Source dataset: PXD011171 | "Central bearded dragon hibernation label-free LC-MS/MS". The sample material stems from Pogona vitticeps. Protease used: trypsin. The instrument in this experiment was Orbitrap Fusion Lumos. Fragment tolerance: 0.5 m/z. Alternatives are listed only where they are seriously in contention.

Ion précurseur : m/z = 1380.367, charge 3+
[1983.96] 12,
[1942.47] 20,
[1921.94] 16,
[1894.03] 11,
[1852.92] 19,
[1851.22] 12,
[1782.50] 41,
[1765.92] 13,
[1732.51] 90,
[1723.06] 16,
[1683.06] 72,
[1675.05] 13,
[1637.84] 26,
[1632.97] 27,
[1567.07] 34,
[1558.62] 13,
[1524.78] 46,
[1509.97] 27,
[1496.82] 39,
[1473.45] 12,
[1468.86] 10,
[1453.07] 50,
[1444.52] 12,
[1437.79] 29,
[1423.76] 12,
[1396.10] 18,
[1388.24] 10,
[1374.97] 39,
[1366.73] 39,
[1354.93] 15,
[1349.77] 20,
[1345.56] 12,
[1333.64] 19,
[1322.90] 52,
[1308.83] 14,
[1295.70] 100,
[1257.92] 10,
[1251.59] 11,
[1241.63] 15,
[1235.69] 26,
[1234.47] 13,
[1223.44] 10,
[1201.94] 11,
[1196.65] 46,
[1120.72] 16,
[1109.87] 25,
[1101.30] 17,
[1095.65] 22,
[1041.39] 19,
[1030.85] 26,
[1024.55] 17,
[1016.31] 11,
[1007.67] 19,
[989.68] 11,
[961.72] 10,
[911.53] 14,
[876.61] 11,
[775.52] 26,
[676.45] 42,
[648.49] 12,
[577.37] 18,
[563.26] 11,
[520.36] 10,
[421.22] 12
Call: AALPSHVVTMLDNFPTNLHPMSQLSAAVTALNSESTFAR (very strong, 99%)
Calculated monoisotopic mass: 4138.0616 Da | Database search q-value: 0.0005 | Protein's organism: Pogona vitticeps | Measured neutral mass: 4138.079 Da | Residues the ladder does not order: A1-L3, P4-H6, P15-T16, N17-L18, N32-R39
Peak labels:
[1983.96] 12 y19,
[1942.47] 20 y36²⁺,
[1921.94] 16 b18,
[1894.03] 11 y35²⁺ or a18,
[1852.92] 19 y18,
[1851.22] 12 ?,
[1782.50] 41 ?,
[1765.92] 13 y17,
[1732.51] 90 y32²⁺,
[1723.06] 16 ?,
[1683.06] 72 y31²⁺,
[1675.05] 13 ?,
[1637.84] 26 y16,
[1632.97] 27 ?,
[1567.07] 34 y29²⁺,
[1558.62] 13 b30²⁺,
[1524.78] 46 y15,
[1509.97] 27 ?,
[1496.82] 39 b14,
[1473.45] 12 ?,
[1468.86] 10 a14,
[1453.07] 50 y27²⁺,
[1444.52] 12 ?,
[1437.79] 29 y14,
[1423.76] 12 ?,
[1396.10] 18 y26²⁺,
[1388.24] 10 ?,
[1374.97] 39 ?,
[1366.73] 39 y13,
[1354.93] 15 ?,
[1349.77] 20 b13,
[1345.56] 12 ?,
[1333.64] 19 ?,
[1322.90] 52 ?,
[1308.83] 14 ?,
[1295.70] 100 y12,
[1257.92] 10 ?,
[1251.59] 11 b23²⁺,
[1241.63] 15 ?,
[1235.69] 26 b12,
[1234.47] 13 ?,
[1223.44] 10 y23²⁺,
[1201.94] 11 ?,
[1196.65] 46 y11,
[1120.72] 16 b11,
[1109.87] 25 y21²⁺,
[1101.30] 17 ?,
[1095.65] 22 y10,
[1041.39] 19 y20²⁺,
[1030.85] 26 ?,
[1024.55] 17 y9,
[1016.31] 11 ?,
[1007.67] 19 b10,
[989.68] 11 b10-H2O,
[961.72] 10 b18²⁺,
[911.53] 14 y8,
[876.61] 11 b9,
[775.52] 26 b8,
[676.45] 42 b7,
[648.49] 12 y12²⁺ or a7,
[577.37] 18 b6,
[563.26] 11 y5-H2O,
[520.36] 10 ?,
[421.22] 12 ?